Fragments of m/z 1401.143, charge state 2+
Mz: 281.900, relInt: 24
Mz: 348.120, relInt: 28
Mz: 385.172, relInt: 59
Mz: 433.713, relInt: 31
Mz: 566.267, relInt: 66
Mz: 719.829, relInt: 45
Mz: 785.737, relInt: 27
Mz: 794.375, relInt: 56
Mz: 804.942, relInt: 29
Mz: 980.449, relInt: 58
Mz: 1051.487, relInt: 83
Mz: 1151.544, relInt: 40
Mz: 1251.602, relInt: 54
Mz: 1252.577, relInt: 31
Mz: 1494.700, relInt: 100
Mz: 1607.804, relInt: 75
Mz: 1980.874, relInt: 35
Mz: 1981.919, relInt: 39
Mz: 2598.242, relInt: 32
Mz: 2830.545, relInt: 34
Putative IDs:
* YDSAPATDGSGTALGWTVAWK[Succinyl]NNYR 40%
Neutral mass: 2800.271 Da
Peak annotations:
y4	566.267
y5	794.375
y6	980.449
y7	1051.487
y9	1251.602
y11	1494.700
y12	1607.804
b3-H2O	348.120
int. PATD	385.172

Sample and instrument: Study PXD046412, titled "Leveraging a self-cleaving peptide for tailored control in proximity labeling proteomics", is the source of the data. This one is from Homo sapiens. Conditions of this sample: material: cells; extract: streptavidin pull-down of biotinylated proteins. Proteins were subjected to digestion with trypsin. The mass spectrometer used for acquisition was Q Exactive HF. Where isotope peaks gave a fragment's charge, it was converted to its singly charged m/z.